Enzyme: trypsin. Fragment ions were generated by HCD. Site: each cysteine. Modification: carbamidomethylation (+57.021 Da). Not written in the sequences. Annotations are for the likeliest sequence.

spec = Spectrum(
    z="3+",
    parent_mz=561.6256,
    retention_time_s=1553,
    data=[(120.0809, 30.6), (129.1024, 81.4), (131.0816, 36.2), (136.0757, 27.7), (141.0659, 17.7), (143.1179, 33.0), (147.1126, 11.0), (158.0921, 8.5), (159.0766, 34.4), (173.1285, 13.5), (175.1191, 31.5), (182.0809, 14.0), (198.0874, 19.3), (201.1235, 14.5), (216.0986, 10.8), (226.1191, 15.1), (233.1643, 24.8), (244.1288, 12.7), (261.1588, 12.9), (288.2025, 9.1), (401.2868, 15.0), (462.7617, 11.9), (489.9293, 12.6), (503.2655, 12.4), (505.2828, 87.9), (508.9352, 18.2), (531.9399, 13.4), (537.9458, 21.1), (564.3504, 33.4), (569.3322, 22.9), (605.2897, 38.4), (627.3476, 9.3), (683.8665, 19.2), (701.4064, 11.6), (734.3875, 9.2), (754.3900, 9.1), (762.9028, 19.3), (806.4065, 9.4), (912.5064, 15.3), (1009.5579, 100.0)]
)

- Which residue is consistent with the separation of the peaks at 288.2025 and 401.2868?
  For a gap of 113.0843, the match is leucine or isoleucine (L/I), with residue mass 113.0841.

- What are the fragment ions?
  y1 +R (175.12); y2 +L (288.20); y3 +I (401.29); y4 +Y (564.35); y5 +H (701.41); y8 +GGP (912.51); y9 +P (1009.56); y9²⁺ (505.28); y10²⁺ +K (569.33); y12²⁺ +ND (683.87); y13²⁺ +T (734.39); y13³⁺ (489.93); y14²⁺ +G (762.90); y14³⁺ (508.94); y15²⁺ +S (806.41); y15³⁺ (537.95); b2 +AS (159.08); b3 +G (216.10); y1-NH3 (158.09); y14-NH3²⁺ (754.39); b2-H2O (141.07); b3-H2O (198.09); a2 (131.08); DK internal (244.13); immonium Y (136.08)

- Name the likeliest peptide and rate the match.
    ASGTNDKPGGPHYILR (confidence 99%)